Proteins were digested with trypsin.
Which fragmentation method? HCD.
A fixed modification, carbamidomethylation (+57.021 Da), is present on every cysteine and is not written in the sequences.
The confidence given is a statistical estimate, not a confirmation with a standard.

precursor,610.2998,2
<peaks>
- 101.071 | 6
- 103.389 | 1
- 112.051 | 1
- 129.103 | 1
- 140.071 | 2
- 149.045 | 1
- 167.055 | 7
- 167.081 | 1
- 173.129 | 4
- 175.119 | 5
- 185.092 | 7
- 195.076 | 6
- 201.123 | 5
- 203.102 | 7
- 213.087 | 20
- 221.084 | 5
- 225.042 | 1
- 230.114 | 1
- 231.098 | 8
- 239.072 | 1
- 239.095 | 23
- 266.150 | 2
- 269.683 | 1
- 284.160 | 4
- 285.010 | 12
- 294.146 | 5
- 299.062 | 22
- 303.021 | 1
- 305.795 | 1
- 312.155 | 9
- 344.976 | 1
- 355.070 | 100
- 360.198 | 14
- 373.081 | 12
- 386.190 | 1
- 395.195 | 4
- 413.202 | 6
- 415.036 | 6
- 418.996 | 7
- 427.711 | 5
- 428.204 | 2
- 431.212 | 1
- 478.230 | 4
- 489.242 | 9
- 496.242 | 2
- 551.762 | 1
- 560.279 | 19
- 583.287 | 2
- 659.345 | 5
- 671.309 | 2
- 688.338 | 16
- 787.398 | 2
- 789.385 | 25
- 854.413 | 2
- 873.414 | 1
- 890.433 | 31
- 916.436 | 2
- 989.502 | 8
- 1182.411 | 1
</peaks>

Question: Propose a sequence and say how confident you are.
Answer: ETVTTQAEGQR
Match confidence: 99%

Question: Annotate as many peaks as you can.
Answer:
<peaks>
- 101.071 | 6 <imm Q>
- 103.389 | 1 <n/a>
- 112.051 | 1 <n/a>
- 129.103 | 1 <n/a>
- 140.071 | 2 <n/a>
- 149.045 | 1 <n/a>
- 167.055 | 7 <n/a>
- 167.081 | 1 <n/a>
- 173.129 | 4 <TV-CO internal>
- 175.119 | 5 <y1+>
- 185.092 | 7 <n/a>
- 195.076 | 6 <n/a>
- 201.123 | 5 <TV internal>
- 203.102 | 7 <a2+>
- 213.087 | 20 <b2-H2O+>
- 221.084 | 5 <n/a>
- 225.042 | 1 <n/a>
- 230.114 | 1 <TQ internal>
- 231.098 | 8 <b2+>
- 239.072 | 1 <n/a>
- 239.095 | 23 <n/a>
- 266.150 | 2 <n/a>
- 269.683 | 1 <n/a>
- 284.160 | 4 <n/a>
- 285.010 | 12 <n/a>
- 294.146 | 5 <n/a>
- 299.062 | 22 <n/a>
- 303.021 | 1 <n/a>
- 305.795 | 1 <n/a>
- 312.155 | 9 <b3-H2O+>
- 344.976 | 1 <n/a>
- 355.070 | 100 <n/a>
- 360.198 | 14 <y3+>
- 373.081 | 12 <n/a>
- 386.190 | 1 <y7-H2O++>
- 395.195 | 4 <y7++>
- 413.202 | 6 <b4-H2O+>
- 415.036 | 6 <n/a>
- 418.996 | 7 <n/a>
- 427.711 | 5 <n/a>
- 428.204 | 2 <n/a>
- 431.212 | 1 <b4+>
- 478.230 | 4 <n/a>
- 489.242 | 9 <y4+>
- 496.242 | 2 <n/a>
- 551.762 | 1 <n/a>
- 560.279 | 19 <y5+>
- 583.287 | 2 <n/a>
- 659.345 | 5 <n/a>
- 671.309 | 2 <y6-NH3+>
- 688.338 | 16 <y6+>
- 787.398 | 2 <n/a>
- 789.385 | 25 <y7+>
- 854.413 | 2 <n/a>
- 873.414 | 1 <y8-NH3+>
- 890.433 | 31 <y8+>
- 916.436 | 2 <n/a>
- 989.502 | 8 <y9+>
- 1182.411 | 1 <n/a>
</peaks>